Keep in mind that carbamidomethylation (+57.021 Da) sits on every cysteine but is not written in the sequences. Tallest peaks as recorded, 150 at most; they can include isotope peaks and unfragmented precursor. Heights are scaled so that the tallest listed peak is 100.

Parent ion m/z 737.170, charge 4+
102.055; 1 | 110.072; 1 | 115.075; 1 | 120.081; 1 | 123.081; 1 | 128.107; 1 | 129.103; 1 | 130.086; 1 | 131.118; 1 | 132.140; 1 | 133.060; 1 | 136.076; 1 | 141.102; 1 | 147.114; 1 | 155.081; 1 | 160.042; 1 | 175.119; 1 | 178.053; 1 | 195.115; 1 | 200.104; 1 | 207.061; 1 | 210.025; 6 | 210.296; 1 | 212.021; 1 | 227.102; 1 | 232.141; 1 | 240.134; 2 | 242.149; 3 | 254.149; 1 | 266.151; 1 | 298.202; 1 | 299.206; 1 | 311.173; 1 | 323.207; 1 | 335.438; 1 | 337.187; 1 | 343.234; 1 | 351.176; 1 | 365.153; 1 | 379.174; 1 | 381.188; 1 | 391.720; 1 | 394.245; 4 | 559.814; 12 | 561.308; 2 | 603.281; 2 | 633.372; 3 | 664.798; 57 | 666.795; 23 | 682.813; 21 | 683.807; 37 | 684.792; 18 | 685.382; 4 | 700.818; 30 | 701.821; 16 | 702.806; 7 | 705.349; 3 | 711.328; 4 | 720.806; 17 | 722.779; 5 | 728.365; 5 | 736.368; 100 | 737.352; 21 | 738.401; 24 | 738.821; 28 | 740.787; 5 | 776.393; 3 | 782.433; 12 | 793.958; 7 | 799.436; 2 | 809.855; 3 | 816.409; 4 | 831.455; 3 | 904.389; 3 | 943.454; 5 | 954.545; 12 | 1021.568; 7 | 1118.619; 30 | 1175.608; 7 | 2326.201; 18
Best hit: IQPPAKPPTPPAPPKPAAAPPAAPAAEAPVK
Assignment confidence: about even
Peak assignments: [(102.06, "immonium E"), (129.10, "y1-H2O"), (130.09, "y1-NH3"), (147.11, "y1"), (242.15, "b2"), (343.23, "y3"), (391.72, "y8²⁺"), (559.81, "y12²⁺"), (685.38, "y7"), (782.43, "y8"), (954.55, "b20-NH3²⁺"), (1021.57, "y11"), (1118.62, "y12")]

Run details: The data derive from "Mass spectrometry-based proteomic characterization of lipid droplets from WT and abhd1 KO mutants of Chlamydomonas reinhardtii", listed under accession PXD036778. Organism: Chlamydomonas reinhardtii. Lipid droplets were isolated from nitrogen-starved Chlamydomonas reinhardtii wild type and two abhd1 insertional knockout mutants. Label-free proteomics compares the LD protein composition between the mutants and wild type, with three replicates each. Digestion protease: trypsin. Mass spectrometer used: Q Exactive HF.